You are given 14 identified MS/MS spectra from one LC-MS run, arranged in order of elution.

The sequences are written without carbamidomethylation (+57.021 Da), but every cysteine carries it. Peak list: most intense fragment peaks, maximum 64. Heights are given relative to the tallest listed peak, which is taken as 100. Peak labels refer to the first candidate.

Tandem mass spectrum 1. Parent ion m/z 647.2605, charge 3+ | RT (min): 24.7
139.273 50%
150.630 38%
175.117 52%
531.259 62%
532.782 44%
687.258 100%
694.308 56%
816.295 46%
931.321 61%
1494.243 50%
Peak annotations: 175.12 is y1 | 531.26 is y4 | 687.26 is b6 | 931.32 is b8
Suggested sequence: NRADDDEDEGEYNNQR [good]
Calculated mass: 1938.7576 Da
Precursor mass error: +1.1 ppm
Intensity explained: 49%

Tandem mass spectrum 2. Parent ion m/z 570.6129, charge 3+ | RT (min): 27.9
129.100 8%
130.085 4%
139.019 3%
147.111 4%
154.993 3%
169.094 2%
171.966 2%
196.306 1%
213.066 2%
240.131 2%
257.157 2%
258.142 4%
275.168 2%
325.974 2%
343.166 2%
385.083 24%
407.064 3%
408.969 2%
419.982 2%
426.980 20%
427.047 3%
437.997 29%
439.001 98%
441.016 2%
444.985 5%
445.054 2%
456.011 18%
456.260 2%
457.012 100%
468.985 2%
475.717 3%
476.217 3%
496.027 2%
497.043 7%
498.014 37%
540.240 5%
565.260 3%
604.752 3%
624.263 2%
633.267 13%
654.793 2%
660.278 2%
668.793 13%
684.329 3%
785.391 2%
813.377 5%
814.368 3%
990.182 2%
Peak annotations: 147.11 is y1 | 275.17 is y2 | 343.17 is b3 | 456.26 is b4 | 684.33 is b6 | 813.38 is b7 | 475.72 is b8 2+ | 540.24 is b9 2+ | 604.75 is b10 2+ | 633.27 is b11 2+ | 668.79 is b12 2+ | 129.10 is y1-H2O | 130.09 is y1-NH3 | 257.16 is y2-H2O | 258.14 is y2-NH3 | 624.26 is b11-H2O 2+ | 660.28 is b12-NH3 2+ | 476.22 is b8 2+ iso1
Suggested sequence: RADLNNEHEEGAVQK [good]
Calculated mass: 1708.8129 Da
Precursor mass error: +2.3 ppm
Intensity explained: 17%

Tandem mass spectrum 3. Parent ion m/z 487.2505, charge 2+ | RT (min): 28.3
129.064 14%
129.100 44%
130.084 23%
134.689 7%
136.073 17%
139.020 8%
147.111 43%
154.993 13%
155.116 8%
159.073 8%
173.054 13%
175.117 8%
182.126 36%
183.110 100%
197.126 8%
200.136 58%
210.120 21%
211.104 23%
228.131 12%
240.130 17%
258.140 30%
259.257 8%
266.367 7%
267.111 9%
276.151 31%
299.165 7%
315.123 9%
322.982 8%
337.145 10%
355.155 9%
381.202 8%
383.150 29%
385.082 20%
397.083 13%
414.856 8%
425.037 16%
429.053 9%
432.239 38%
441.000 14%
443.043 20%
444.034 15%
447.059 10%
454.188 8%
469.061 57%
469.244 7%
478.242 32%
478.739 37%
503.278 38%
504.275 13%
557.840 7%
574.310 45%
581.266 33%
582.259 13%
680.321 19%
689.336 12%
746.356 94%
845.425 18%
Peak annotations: 147.11 is y1 | 276.15 is y2 | 432.24 is y4 | 503.28 is y5 | 574.31 is y6 | 689.34 is y7 | 746.36 is y8 | 845.43 is y9 | 228.13 is b2 | 129.10 is y1-H2O | 130.08 is y1-NH3 | 258.14 is y2-H2O | 210.12 is b2-H2O | 211.10 is b2-NH3 | 383.15 is b4-NH3 | 454.19 is b5-NH3 | 581.27 is b7-H2O | 680.32 is b8-H2O | 200.14 is a2 | 478.24 is precursor-H2O 2+ | 129.06 is AG internal | 173.05 is GD internal | 299.17 is AAGV internal | 315.12 is GDAA internal | 478.74 is precursor-H2O 2+ iso1
Suggested sequence: QVGDAAGVEK [firm]
Calculated mass: 972.4876 Da
Precursor mass error: -1.2 ppm
Intensity explained: 59%

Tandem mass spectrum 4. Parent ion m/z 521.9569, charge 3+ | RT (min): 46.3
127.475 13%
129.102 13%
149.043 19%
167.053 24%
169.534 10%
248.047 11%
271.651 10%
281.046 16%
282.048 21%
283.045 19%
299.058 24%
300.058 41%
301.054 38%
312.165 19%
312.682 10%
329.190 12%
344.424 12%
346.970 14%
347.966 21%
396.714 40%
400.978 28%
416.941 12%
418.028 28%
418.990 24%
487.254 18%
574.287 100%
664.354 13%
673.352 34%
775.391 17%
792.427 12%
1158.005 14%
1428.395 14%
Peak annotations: 329.19 is y3 | 487.25 is y5 | 574.29 is y6 | 673.35 is y7 | 792.43 is b7 | 396.71 is b7 2+ | 312.17 is y3-NH3 | 775.39 is b7-NH3
Suggested sequence: KLEHGVQVVSGTPGR [good]
Calculated mass: 1562.8529 Da
Precursor mass error: -2.6 ppm
Intensity explained: 36%

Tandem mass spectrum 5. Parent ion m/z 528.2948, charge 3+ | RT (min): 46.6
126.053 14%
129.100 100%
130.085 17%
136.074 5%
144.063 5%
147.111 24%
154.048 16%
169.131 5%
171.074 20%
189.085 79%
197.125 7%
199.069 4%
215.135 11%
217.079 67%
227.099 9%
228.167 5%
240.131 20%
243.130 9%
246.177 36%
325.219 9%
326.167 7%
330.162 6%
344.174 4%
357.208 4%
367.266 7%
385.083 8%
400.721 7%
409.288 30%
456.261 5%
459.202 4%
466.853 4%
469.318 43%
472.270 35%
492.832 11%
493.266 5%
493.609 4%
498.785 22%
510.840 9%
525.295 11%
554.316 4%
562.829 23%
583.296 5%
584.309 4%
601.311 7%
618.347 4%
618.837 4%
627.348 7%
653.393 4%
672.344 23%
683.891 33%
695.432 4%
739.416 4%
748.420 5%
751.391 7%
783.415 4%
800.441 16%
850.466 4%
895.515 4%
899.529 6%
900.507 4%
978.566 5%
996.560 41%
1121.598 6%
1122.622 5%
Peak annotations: 147.11 is y1 | 246.18 is y2 | 472.27 is y4 | 601.31 is y5 | 672.34 is y6 | 800.44 is y7 | 400.72 is y7 2+ | 996.56 is y9 | 498.79 is y9 2+ | 562.83 is y10 2+ | 627.35 is y11 2+ | 683.89 is y12 2+ | 217.08 is b2 | 330.16 is b3 | 459.20 is b4 | 783.42 is b7 | 456.26 is b8 2+ | 129.10 is y1-H2O | 130.09 is y1-NH3 | 228.17 is y2-H2O | 357.21 is y3-H2O | 583.30 is y5-H2O | 554.32 is y10-NH3 2+ | 618.35 is y11-H2O 2+ | 618.84 is y11-NH3 2+ | 199.07 is b2-H2O | 189.09 is a2 | 169.13 is PV-CO internal | 197.13 is PV internal | 215.14 is EL-CO internal | 227.10 is EP internal | 243.13 is EL internal | 325.22 is KPV internal | 326.17 is PEV internal | 525.30 is PVKAE internal
Suggested sequence: SELEKPVKAEPEVK [firm]
Calculated mass: 1581.8614 Da
Precursor mass error: +0.7 ppm
Intensity explained: 71%

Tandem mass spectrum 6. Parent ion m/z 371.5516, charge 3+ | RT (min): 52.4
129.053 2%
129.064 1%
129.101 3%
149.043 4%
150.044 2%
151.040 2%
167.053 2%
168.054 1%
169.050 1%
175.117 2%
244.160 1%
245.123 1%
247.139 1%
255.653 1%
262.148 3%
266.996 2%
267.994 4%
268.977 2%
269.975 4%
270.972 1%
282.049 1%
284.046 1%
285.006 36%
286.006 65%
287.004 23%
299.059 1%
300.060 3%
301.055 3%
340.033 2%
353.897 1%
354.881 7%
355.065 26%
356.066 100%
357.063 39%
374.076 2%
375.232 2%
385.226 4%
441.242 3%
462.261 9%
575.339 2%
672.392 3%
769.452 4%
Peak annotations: 175.12 is y1 | 262.15 is y2 | 375.23 is y3 | 462.26 is y4 | 575.34 is y5 | 672.39 is y6 | 769.45 is y7 | 385.23 is y7 2+ | 441.24 is b4 | 245.12 is y2-NH3
Suggested sequence: TNKPPLSLSR [good]
Calculated mass: 1111.6350 Da
Precursor mass error: -1.8 ppm
Intensity explained: 8%

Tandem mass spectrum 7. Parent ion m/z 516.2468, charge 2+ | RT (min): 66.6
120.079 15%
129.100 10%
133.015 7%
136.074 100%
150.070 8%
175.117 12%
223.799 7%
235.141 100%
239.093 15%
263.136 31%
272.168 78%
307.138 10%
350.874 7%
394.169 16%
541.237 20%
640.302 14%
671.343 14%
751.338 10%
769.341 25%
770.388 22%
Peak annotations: 307.14 is y2 | 394.17 is y3 | 541.24 is y4 | 640.30 is y5 | 769.34 is y6 | 263.14 is b2 | 129.10 is y1-H2O | 751.34 is y6-H2O | 235.14 is a2 | 120.08 is F immonium | 136.07 is Y immonium
Suggested sequence: YVEVFSCK [firm]
Calculated mass: 1030.4794 Da
Precursor mass error: -0.3 ppm
Intensity explained: 67%

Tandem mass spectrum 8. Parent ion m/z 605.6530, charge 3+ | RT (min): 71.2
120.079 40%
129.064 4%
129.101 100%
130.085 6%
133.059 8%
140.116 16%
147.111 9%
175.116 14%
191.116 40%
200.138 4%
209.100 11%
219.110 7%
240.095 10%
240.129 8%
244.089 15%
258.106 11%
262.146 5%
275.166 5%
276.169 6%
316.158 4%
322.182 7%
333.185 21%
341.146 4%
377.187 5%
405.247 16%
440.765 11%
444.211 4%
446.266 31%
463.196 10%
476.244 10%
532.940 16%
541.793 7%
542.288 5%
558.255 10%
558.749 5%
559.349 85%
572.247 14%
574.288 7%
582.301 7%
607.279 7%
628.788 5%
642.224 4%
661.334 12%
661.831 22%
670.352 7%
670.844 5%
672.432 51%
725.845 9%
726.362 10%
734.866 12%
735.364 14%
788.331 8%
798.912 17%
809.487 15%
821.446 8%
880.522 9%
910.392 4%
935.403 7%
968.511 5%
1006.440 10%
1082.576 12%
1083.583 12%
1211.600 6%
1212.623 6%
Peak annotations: 175.12 is y1 | 262.15 is y2 | 333.19 is y3 | 446.27 is y4 | 559.35 is y5 | 672.43 is y6 | 809.49 is y7 | 405.25 is y7 2+ | 880.52 is y8 | 440.77 is y8 2+ | 1082.58 is y10 | 541.79 is y10 2+ | 670.35 is y12 2+ | 734.87 is y13 2+ | 798.91 is y14 2+ | 532.94 is y14 3+ | 219.11 is b2 | 476.24 is b4 | 935.40 is b8 | 1006.44 is b9 | 572.25 is b10 2+ | 628.79 is b11 2+ | 316.16 is y3-NH3 | 661.33 is y12-H2O 2+ | 661.83 is y12-NH3 2+ | 725.85 is y13-H2O 2+ | 726.36 is y13-NH3 2+ | 191.12 is a2 | 209.10 is AH internal | 240.10 is EQ-H2O internal | 258.11 is EQ internal | 276.17 is FK internal | 322.18 is AHL internal | 120.08 is F immonium | 735.36 is y13 2+ iso1 | 1083.58 is y10 iso1
Suggested sequence: AFKEQESDAHLLIASR [firm]
Calculated mass: 1813.9323 Da
Precursor mass error: +2.7 ppm
Intensity explained: 67%

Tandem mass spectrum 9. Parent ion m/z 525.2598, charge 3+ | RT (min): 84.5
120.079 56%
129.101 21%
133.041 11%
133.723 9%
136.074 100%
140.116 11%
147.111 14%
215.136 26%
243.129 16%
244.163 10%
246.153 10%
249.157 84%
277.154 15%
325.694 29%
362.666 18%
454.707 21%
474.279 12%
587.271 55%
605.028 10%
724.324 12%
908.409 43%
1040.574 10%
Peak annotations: 246.15 is y2 | 587.27 is y5 | 724.32 is y6 | 362.67 is y6 2+ | 908.41 is y8 | 454.71 is y8 2+ | 277.15 is b2 | 249.16 is a2 | 215.14 is IE-CO internal | 243.13 is IE internal | 120.08 is F immonium | 136.07 is Y immonium
Suggested sequence: YIELFPSHPDEAR [good]
Calculated mass: 1572.7573 Da
Precursor mass error: +0.2 ppm
Intensity explained: 77%

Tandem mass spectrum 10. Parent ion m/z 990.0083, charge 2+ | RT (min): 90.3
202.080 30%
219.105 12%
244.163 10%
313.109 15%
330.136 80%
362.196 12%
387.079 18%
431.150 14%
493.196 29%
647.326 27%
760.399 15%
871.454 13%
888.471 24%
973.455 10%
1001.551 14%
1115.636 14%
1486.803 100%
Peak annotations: 362.20 is y3 | 647.33 is y6 | 760.40 is y7 | 888.47 is y8 | 1001.55 is y9 | 1486.80 is y14 | 202.08 is b2 | 330.14 is b3 | 493.20 is b4 | 871.45 is y8-NH3 | 313.11 is b3-NH3
Suggested sequence: SNQYPSTSLIQIEGVNTK [good]
Calculated mass: 1978.0007 Da
Precursor mass error: +0.7 ppm
Intensity explained: 82%

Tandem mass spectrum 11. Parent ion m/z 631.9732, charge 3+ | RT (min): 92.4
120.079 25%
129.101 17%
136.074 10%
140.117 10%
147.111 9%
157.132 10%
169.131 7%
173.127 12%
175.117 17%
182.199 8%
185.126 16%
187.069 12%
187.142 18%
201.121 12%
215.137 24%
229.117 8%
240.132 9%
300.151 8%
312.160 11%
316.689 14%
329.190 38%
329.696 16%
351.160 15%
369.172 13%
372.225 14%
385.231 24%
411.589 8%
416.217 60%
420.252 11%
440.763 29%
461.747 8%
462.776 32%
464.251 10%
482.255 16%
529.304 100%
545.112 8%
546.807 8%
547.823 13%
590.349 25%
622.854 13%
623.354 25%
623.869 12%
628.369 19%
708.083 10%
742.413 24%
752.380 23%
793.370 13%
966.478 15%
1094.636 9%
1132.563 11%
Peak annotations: 175.12 is y1 | 329.19 is y3 | 416.22 is y4 | 529.30 is y5 | 628.37 is y6 | 742.41 is y7 | 187.07 is b2 | 312.16 is y3-NH3 | 369.17 is b4-H2O | 482.26 is b5-H2O
Suggested sequence: EGVTLMMSDSTNVLSPGR [good]
Calculated mass: 1892.8972 Da
Precursor mass error: +0.3 ppm
Intensity explained: 35%

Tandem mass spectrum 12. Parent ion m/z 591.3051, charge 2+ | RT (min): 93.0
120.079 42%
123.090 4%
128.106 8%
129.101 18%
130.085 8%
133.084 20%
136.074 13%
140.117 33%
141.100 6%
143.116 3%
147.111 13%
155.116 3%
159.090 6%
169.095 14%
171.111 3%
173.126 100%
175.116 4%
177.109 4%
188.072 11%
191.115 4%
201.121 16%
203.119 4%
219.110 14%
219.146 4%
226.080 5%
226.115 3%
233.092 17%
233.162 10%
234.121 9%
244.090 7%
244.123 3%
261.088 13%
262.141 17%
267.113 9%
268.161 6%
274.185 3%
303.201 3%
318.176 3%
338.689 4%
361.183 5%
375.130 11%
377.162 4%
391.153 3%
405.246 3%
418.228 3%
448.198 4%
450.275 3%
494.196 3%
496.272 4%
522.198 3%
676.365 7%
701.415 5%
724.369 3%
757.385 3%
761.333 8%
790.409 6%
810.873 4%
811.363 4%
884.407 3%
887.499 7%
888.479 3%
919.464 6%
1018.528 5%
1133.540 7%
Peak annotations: 147.11 is y1 | 303.20 is y3 | 418.23 is y4 | 701.42 is y7 | 887.50 is y8 | 1018.53 is y9 | 129.10 is y1-H2O | 130.09 is y1-NH3 | 267.11 is a2 | 136.07 is Y immonium | 159.09 is W immonium
Suggested sequence: YMWAIVDGVK [good]
Calculated mass: 1180.5951 Da
Precursor mass error: +0.5 ppm
Intensity explained: 15%

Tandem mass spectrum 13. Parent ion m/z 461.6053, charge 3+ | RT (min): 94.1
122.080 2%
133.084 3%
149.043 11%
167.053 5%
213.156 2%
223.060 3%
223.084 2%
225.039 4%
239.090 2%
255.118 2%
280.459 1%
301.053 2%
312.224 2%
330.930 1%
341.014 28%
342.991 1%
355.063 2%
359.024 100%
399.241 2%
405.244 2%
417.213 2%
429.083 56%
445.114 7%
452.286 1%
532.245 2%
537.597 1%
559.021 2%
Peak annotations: 417.21 is y3 | 532.25 is y4 | 213.16 is b2 | 312.22 is b3
Suggested sequence: LVVIVDVIDQNR [good]
Calculated mass: 1381.7929 Da
Precursor mass error: +0.8 ppm
Intensity explained: 3%

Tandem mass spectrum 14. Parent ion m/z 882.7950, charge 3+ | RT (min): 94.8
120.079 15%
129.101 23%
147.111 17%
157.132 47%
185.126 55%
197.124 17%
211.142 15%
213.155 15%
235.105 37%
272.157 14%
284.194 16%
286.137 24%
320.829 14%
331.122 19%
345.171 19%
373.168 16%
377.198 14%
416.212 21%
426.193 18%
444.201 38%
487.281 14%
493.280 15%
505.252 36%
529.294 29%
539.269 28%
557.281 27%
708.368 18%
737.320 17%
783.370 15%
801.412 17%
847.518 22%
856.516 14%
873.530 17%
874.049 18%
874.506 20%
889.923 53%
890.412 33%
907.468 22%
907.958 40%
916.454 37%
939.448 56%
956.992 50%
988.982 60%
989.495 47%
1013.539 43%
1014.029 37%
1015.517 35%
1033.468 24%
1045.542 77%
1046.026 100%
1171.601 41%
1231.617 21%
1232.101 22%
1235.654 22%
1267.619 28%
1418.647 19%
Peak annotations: 147.11 is y1 | 377.20 is y3 | 505.25 is y5 | 1033.47 is y10 | 708.37 is y13 2+ | 889.92 is y16 2+ | 939.45 is y17 2+ | 988.98 is y18 2+ | 1045.54 is y19 2+ | 185.13 is b2 | 272.16 is b3 | 444.20 is b5 | 557.28 is b6 | 1231.62 is b12 | 1014.03 is b19 2+ | 129.10 is y1-H2O | 956.99 is y18-CH4SO 2+ | 426.19 is b5-H2O | 539.27 is b6-H2O | 157.13 is a2 | 529.29 is a6 | 284.19 is GII internal | 286.14 is DGI internal | 331.12 is ASDG internal | 373.17 is SDGI internal
Suggested sequence: IASDGIIVVSM[Oxidation]EILRPQSTDGATEK [good]
Calculated mass: 2645.3582 Da
Precursor mass error: +1.9 ppm
Intensity explained: 50%

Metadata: The sample: organism: Nicotiana benthamiana. Enzymatic digestion was performed using trypsin. Note that the data were acquired on Orbitrap Exploris 480 with HCD fragmentation.